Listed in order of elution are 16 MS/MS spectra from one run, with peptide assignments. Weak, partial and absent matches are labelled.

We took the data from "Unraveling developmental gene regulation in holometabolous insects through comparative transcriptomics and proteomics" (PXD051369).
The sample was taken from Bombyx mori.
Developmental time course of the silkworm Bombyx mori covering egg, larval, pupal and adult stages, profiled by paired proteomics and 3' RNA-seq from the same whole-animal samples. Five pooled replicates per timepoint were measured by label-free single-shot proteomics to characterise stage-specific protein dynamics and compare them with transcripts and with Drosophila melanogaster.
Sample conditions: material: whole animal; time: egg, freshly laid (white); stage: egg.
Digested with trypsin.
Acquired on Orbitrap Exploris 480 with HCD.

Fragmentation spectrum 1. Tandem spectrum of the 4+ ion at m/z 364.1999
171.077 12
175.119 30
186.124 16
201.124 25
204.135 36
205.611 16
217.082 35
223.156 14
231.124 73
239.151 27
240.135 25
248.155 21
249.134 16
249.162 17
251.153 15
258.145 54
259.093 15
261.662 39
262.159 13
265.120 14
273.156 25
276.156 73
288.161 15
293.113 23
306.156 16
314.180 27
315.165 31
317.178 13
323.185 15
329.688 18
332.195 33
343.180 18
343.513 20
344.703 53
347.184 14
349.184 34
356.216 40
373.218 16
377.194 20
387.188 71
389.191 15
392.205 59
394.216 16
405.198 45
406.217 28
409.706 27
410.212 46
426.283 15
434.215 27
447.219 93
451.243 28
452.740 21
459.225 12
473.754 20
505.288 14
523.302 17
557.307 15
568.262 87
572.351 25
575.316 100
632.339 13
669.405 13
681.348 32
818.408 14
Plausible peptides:
1. K(cam)HGAVTDIKDQGK, probability 60%
2. KH(cam)GAVTDIKDQGK, probability 20%
3. (cam)-KHGAVTDIKDQGK, probability 5%
Fragment matches (best match): 204.14 = y2, 332.20 = y3, 447.22 = y4, 575.32 = y5, 288.16 = y5(2+), 344.70 = y6(2+), 452.74 = y8(2+), 323.19 = b2, 451.24 = b4, 186.12 = y2-H2O, 315.17 = y3-NH3, 557.31 = y5-H2O, 306.16 = b2-NH3, 434.22 = b4-NH3, 317.18 = b6-H2O(2+), 387.19 = int AVTD

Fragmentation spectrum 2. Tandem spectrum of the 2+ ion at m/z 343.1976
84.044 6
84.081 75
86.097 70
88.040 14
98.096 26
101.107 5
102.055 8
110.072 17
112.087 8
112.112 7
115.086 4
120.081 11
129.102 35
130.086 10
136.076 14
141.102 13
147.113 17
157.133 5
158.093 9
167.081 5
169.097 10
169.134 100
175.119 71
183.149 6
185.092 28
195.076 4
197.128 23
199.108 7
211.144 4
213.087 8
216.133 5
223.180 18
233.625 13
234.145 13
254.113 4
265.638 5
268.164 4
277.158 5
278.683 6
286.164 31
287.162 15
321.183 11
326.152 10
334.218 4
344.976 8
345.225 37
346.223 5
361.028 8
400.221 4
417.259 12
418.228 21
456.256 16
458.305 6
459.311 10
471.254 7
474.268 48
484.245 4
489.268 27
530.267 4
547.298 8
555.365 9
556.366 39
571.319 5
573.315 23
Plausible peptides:
1. (+26)-AVAPSSK, probability 85%
Modified residues: an acetaldehyde adduct on the N-terminus | Theoretical neutral mass: 684.3806 Da | Explained intensity: 34% | Order taken from the database: A1-V2
Fragment matches: 147.11 = y1, 234.15 = y2, 321.18 = y3, 418.23 = y4, 489.27 = y5, 197.13 = b2, 268.16 = b3, 129.10 = y1-H2O, 130.09 = y1-NH3, 216.13 = y2-H2O, 400.22 = y4-H2O, 471.25 = y5-H2O, 571.32 = y6-NH3, 169.13 = a2, 84.08 = Imm-K-NH3, 101.11 = Imm-K

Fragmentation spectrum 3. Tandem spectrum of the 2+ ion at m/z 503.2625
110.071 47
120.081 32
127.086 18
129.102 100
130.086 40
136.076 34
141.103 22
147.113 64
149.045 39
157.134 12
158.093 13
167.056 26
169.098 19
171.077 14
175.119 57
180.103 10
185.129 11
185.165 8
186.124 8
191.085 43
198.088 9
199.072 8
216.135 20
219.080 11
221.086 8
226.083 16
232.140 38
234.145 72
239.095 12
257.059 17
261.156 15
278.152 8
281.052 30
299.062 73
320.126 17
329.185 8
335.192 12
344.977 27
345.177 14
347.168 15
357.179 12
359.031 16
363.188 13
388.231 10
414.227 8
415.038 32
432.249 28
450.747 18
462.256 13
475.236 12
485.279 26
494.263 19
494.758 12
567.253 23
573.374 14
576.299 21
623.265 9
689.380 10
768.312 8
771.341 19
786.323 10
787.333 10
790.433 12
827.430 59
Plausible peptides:
1. QSTLNVESK, probability 99%
Modified residues: none | Theoretical neutral mass: 1004.5138 Da | Explained intensity: 29% | Specificity: one end was not made by the enzyme | Order taken from the database: Q1-S2
Fragment matches: 147.11 = y1, 234.15 = y2, 363.19 = y3, 462.26 = y4, 576.30 = y5, 689.38 = y6, 790.43 = y7, 129.10 = y1-H2O, 130.09 = y1-NH3, 216.14 = y2-H2O, 345.18 = y3-H2O, 198.09 = b2-H2O, 199.07 = b2-NH3, 494.26 = p-H2O(2+), 329.19 = int TLN

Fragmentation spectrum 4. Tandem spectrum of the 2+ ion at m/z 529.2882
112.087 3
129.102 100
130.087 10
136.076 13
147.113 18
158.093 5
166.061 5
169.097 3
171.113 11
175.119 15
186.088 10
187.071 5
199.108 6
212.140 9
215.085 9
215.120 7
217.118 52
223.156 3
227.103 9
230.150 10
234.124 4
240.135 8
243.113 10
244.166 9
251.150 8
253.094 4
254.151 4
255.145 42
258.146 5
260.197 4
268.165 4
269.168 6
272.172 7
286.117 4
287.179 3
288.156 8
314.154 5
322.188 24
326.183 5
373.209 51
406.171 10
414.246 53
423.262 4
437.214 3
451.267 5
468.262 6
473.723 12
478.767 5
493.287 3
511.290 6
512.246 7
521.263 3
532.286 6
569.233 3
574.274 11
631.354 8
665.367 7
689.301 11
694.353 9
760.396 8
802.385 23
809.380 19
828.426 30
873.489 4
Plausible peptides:
1. TKYNQYLK, probability 85%
Modified residues: none | Theoretical neutral mass: 1056.5604 Da | Explained intensity: 27% | Specificity: one end was not made by the enzyme | Order taken from the database: N4-Q5
Fragment matches: 147.11 = y1, 260.20 = y2, 423.26 = y3, 665.37 = y5, 828.43 = y6, 478.77 = y7(2+), 230.15 = b2, 129.10 = y1-H2O, 130.09 = y1-NH3, 212.14 = b2-H2O, 136.08 = Imm-Y

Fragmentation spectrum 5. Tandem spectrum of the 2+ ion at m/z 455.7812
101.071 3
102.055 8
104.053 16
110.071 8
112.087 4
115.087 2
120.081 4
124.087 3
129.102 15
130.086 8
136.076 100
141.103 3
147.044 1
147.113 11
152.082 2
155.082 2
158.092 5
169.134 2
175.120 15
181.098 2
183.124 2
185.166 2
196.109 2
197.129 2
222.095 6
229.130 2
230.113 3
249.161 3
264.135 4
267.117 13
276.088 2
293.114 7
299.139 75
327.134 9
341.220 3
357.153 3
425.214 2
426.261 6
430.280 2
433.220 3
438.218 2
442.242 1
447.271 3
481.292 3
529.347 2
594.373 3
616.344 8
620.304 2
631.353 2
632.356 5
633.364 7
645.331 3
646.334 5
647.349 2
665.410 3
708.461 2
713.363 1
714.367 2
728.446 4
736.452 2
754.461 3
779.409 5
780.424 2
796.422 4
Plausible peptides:
1. (+26)-RGAAVIAAR, probability 35%
Fragment matches: 175.12 = y1, 430.28 = y4, 529.35 = y5, 728.45 = y8, 183.12 = b1, 481.29 = b5, 594.37 = b6, 665.41 = b7, 736.45 = b8, 158.09 = y1-NH3, 229.13 = y2-NH3, 447.27 = p-NH3(2+), 112.09 = Imm-R-NH3

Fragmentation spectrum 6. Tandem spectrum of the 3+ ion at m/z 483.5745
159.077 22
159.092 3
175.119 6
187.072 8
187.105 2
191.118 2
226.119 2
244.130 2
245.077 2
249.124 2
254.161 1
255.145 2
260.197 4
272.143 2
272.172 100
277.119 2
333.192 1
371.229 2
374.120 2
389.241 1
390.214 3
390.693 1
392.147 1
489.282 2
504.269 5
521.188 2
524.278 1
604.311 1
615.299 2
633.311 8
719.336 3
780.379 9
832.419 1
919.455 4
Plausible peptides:
1. GEVDKSIDDVGWK at M+1, probability 99%
Modified residues: none | Theoretical neutral mass: 1446.6991 Da | Explained intensity: 24% | Order taken from the database: G1-E2, V3-D4, W12-K13
Fragment matches: 333.19 = y2, 390.21 = y3, 489.28 = y4, 604.31 = y5, 719.34 = y6, 832.42 = y7, 919.46 = y8, 524.28 = y9(2+), 187.07 = b2, 159.08 = a2, 159.09 = Imm-W

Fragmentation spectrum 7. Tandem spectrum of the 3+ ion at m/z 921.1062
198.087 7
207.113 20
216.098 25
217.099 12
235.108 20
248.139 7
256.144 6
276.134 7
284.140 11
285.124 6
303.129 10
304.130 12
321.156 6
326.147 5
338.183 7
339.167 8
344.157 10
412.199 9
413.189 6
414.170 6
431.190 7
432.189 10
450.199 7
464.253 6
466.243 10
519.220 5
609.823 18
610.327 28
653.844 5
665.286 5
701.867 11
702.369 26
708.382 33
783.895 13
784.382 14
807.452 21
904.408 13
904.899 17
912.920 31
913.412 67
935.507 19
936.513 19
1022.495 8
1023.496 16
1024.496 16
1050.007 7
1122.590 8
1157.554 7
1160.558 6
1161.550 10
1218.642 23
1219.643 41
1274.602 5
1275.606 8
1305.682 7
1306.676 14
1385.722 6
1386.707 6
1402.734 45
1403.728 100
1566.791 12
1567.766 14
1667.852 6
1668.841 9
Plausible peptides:
1. FSSQSQSTGGQTYPSPWQVGK(cam)QYR, probability 40%
Fragment matches: 338.18 = y2, 466.24 = y3, 708.38 = y5, 807.45 = y6, 935.51 = y7, 1218.64 = y9, 609.82 = y9(2+), 1305.68 = y10, 1402.73 = y11, 701.87 = y11(2+), 235.11 = b2, 450.20 = b4, 665.29 = b6, 321.16 = y2-NH3, 217.10 = b2-H2O, 304.13 = b3-H2O, 432.19 = b4-H2O, 519.22 = b5-H2O, 207.11 = a2, 198.09 = int TGG-H2O, 216.10 = int TGG, 303.13 = int SSQ, 326.15 = int QSQ-H2O, 344.16 = int QSQ, 412.20 = int PWQ, 431.19 = int SQSQ, 936.51 = y7 iso1

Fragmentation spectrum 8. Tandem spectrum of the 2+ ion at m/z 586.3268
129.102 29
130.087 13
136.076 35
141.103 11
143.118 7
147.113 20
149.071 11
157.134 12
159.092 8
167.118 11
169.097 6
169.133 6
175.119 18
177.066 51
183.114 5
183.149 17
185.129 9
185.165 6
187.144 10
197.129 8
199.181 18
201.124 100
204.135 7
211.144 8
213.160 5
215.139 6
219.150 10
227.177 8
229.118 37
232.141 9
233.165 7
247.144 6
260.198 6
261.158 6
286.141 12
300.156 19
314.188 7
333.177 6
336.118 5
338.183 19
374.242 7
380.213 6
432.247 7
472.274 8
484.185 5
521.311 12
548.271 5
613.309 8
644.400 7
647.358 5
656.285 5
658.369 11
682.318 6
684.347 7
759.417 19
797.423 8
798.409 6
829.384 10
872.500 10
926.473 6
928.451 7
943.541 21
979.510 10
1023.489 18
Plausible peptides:
1. DIALTHFNLK, probability 99%
Modified residues: none | Theoretical neutral mass: 1170.6397 Da | Explained intensity: 40% | Specificity: one end was not made by the enzyme | Order taken from the database: D1-I2
Fragment matches: 147.11 = y1, 260.20 = y2, 374.24 = y3, 521.31 = y4, 658.37 = y5, 759.42 = y6, 380.21 = y6(2+), 872.50 = y7, 943.54 = y8, 472.27 = y8(2+), 229.12 = b2, 300.16 = b3, 798.41 = b7, 129.10 = y1-H2O, 130.09 = y1-NH3, 201.12 = a2

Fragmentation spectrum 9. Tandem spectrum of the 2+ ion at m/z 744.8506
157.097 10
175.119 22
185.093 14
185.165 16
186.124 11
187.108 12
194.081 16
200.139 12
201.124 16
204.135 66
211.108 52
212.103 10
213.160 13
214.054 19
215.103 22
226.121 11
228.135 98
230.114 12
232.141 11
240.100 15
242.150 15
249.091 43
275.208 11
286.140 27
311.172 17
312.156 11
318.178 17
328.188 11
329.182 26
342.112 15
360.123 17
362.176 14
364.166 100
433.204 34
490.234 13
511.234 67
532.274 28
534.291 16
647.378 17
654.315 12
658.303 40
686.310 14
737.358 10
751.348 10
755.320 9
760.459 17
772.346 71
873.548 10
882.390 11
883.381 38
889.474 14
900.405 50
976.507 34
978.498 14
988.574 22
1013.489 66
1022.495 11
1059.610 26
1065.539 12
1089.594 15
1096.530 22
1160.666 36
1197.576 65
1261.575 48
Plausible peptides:
1. VQTM(ox)LQNFFC(cam)GK, probability 99%
Modified residues: oxidation on M4 and carbamidomethylation on C10 | Theoretical neutral mass: 1487.6901 Da | Explained intensity: 61% | Order taken from the database: V1-Q2, G11-K12
Fragment matches: 204.14 = y2, 364.17 = y3, 511.23 = y4, 658.30 = y5, 772.35 = y6, 900.41 = y7, 1013.49 = y8, 1261.58 = y10, 228.14 = b2, 329.18 = b3, 186.12 = y2-H2O, 187.11 = y2-NH3, 755.32 = y6-NH3, 883.38 = y7-NH3, 1096.53 = y9-CH4SO, 1197.58 = y10-CH4SO, 686.31 = y11-H2O(2+), 211.11 = b2-NH3, 311.17 = b3-H2O, 312.16 = b3-NH3, 200.14 = a2, 212.10 = int QT-H2O, 230.11 = int QT, 242.15 = int LQ, 249.09 = int TM(ox), 362.18 = int TM(ox)L, 490.23 = int QTM(ox)L

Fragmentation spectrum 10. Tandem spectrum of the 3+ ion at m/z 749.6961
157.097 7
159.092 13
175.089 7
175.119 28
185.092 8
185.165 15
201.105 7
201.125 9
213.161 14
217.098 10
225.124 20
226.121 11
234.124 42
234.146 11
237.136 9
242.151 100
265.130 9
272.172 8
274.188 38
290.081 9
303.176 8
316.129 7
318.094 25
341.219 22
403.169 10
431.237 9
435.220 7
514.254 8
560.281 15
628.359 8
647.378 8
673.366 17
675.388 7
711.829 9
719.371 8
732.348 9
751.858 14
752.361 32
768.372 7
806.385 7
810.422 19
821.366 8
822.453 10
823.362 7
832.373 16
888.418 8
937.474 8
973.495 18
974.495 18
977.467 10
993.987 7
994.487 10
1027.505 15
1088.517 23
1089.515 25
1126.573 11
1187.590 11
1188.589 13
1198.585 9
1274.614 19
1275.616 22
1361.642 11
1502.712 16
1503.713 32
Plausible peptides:
1. LQVLEC(cam)PMSVDYHLEQQR at M+2, probability 99%
Modified residues: carbamidomethylation on C6 | Theoretical neutral mass: 2244.0667 Da | Explained intensity: 51% | Order taken from the database: L1-Q2, L4-C6, P7-M8
Fragment matches: 175.12 = y1, 303.18 = y2, 431.24 = y3, 560.28 = y4, 673.37 = y5, 810.42 = y6, 973.50 = y7, 1088.52 = y8, 1187.59 = y9, 1274.61 = y10, 1502.71 = y12, 751.86 = y12(2+), 242.15 = b2, 341.22 = b3, 823.36 = y13-NH3(2+), 225.12 = b2-NH3, 752.36 = y12(2+) iso1, 974.50 = y7 iso1, 1089.52 = y8 iso1, 1188.59 = y9 iso1, 1275.62 = y10 iso1, 1503.71 = y12 iso1

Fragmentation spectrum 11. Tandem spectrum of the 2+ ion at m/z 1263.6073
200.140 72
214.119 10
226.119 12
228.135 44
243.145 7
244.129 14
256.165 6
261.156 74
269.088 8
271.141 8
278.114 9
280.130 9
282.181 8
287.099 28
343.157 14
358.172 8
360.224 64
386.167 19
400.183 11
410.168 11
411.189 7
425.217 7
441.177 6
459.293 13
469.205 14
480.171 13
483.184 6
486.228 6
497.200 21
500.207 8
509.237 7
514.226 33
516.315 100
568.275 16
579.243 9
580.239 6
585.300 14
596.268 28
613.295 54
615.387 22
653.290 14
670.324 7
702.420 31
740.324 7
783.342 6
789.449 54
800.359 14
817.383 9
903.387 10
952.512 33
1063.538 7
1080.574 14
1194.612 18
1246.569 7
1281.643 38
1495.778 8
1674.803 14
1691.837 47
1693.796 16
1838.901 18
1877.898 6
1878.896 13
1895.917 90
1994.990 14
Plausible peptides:
1. NVGDQNKEIYLLDHTHPSSDNK at M+2, probability 50%
2. NVGDQN(deam)KEIYLLDHTHPSSDNK at M+1, probability 30%
Fragment matches (best match): 261.16 = y2, 214.12 = b2, 271.14 = b3, 386.17 = b4, 514.23 = b5, 244.13 = y2-NH3, 358.17 = y3-H2O, 497.20 = b5-NH3, 243.15 = a3, 486.23 = a5

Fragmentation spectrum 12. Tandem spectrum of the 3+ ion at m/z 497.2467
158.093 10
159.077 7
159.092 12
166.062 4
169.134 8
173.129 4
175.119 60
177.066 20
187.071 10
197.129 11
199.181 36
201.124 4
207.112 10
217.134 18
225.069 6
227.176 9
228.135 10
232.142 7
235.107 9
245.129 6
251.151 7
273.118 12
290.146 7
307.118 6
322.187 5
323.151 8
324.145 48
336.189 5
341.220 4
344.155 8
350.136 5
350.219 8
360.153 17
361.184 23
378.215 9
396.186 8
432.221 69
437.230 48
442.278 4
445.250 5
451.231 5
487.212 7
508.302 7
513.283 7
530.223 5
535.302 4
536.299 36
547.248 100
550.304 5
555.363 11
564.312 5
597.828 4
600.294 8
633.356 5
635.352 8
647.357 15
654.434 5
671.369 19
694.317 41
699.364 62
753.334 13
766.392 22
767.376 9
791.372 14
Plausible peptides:
1. WHLVYPFDAADR, probability 99%
Modified residues: none | Theoretical neutral mass: 1488.7150 Da | Explained intensity: 68% | Specificity: one end was not made by the enzyme | Order taken from the database: W1-H2
Fragment matches: 175.12 = y1, 290.15 = y2, 361.18 = y3, 432.22 = y4, 547.25 = y5, 694.32 = y6, 791.37 = y7, 396.19 = y7(2+), 324.15 = b2, 437.23 = b3, 536.30 = b4, 699.36 = b5, 158.09 = y1-NH3, 273.12 = y2-NH3, 344.16 = y3-NH3, 530.22 = y5-NH3, 508.30 = a4, 671.37 = a5, 159.08 = int DA-CO, 187.07 = int DA, 217.13 = int PF-CO, 245.13 = int PF, 251.15 = int HL, 350.22 = int HLV, 360.15 = int PFD, 513.28 = int HLVY, 159.09 = Imm-W

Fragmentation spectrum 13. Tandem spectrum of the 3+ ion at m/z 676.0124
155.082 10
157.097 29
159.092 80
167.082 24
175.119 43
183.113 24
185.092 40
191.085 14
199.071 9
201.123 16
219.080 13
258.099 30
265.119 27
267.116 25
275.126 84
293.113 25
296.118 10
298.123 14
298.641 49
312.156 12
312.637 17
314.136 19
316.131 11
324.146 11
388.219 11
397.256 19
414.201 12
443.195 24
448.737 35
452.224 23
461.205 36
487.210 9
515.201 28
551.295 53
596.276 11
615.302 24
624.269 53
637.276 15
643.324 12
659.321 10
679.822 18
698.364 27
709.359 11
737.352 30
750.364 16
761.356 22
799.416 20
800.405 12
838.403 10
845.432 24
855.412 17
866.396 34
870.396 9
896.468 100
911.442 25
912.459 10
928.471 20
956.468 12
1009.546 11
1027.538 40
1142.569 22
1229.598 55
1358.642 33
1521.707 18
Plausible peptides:
1. LSEPTSQSWLPGVMDHLK at M+1, probability 90%
Modified residues: none | Theoretical neutral mass: 2024.0037 Da | Explained intensity: 25% | Order taken from the database: E3-S6, Q7-W9, G12-V13, M14-D15, H16-K18
Fragment matches: 397.26 = y3, 643.32 = y5, 799.42 = y7, 896.47 = y8, 448.74 = y8(2+), 1009.55 = y9, 956.47 = y17(2+), 201.12 = b2, 615.30 = b6, 183.11 = b2-H2O, 312.16 = b3-H2O, 314.14 = int SEP, 414.20 = int PTSQ, 637.28 = int PGVMDH, 159.09 = Imm-W

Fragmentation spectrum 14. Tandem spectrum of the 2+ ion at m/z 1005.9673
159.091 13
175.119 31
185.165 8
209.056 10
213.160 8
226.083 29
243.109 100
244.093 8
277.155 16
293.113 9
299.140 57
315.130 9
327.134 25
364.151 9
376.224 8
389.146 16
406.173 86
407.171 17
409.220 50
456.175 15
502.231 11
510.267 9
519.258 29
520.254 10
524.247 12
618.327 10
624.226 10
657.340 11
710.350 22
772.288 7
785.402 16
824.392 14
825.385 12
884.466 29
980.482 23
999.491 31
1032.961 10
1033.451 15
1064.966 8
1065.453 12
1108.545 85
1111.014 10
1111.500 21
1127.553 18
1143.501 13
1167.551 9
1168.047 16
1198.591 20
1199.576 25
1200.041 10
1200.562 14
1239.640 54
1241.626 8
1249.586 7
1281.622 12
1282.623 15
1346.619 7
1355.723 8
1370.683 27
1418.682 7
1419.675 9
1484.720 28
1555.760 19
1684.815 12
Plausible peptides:
1. YYEAN(-nh3)M(ox)IKDVQFTYAR, probability 40%
Fragment matches: 175.12 = y1, 409.22 = y3, 510.27 = y4, 657.34 = y5, 785.40 = y6, 884.47 = y7, 999.49 = y8, 1484.72 = y12, 1555.76 = y13, 1684.82 = y14, 327.13 = b2, 456.18 = b3, 624.23 = b5, 1370.68 = y11-NH3, 299.14 = a2, 364.15 = int YEA

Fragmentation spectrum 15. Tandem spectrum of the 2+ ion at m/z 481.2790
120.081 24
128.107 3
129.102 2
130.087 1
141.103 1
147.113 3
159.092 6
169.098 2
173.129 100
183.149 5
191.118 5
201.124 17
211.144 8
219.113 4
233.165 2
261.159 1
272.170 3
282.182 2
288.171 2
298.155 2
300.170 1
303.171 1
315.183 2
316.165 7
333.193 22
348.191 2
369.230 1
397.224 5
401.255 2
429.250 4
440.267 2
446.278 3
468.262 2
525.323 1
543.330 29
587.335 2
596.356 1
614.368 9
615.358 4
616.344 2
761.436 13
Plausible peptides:
1. SLFAPLWK, probability 99%
Modified residues: none | Theoretical neutral mass: 960.5433 Da | Explained intensity: 93% | Specificity: one end was not made by the enzyme | Order taken from the database: S1-L2
Fragment matches: 147.11 = y1, 333.19 = y2, 446.28 = y3, 543.33 = y4, 272.17 = y4(2+), 614.37 = y5, 761.44 = y6, 201.12 = b2, 348.19 = b3, 129.10 = y1-H2O, 130.09 = y1-NH3, 315.18 = y2-H2O, 316.17 = y2-NH3, 429.25 = y3-NH3, 525.32 = y4-H2O, 173.13 = a2, 141.10 = int AP-CO, 169.10 = int AP, 183.15 = int PL-CO, 191.12 = int FA-CO, 211.14 = int PL, 219.11 = int FA, 233.17 = int LF-CO, 261.16 = int LF, 282.18 = int APL, 300.17 = int LW, 397.22 = int PLW, 468.26 = int APLW, 120.08 = Imm-F, 159.09 = Imm-W

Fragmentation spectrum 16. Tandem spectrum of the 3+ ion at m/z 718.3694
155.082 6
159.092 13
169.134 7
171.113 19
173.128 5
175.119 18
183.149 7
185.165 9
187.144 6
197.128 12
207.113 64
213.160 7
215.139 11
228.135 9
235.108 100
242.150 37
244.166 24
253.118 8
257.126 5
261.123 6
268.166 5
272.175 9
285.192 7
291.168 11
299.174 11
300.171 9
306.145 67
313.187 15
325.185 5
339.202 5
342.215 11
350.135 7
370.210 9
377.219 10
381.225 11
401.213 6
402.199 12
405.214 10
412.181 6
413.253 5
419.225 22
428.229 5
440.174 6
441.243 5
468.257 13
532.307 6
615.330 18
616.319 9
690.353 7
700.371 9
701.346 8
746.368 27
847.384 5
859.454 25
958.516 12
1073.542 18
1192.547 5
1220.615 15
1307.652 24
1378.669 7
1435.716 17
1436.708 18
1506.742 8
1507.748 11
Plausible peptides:
1. YAAVAGLAGASFDVLMFSHPK at M+1, probability 99%
Modified residues: none | Theoretical neutral mass: 2151.0823 Da | Explained intensity: 68% | Order taken from the database: Y1-A2, A5-L7, G9-A10, P20-K21
Fragment matches: 244.17 = y2, 381.23 = y3, 468.26 = y4, 615.33 = y5, 746.37 = y6, 859.45 = y7, 958.52 = y8, 1073.54 = y9, 1220.62 = y10, 1307.65 = y11, 1435.72 = y13, 1506.74 = y14, 616.32 = y18(3+), 235.11 = b2, 306.15 = b3, 405.21 = b4, 207.11 = a2, 377.22 = a4, 171.11 = int AV, 185.17 = int VL-CO, 213.16 = int VL, 228.14 = int VAG, 242.15 = int AAV, 299.17 = int AVAG, 313.19 = int AAVA, 350.14 = int SFD, 1436.71 = y13 iso1, 1507.75 = y14 iso1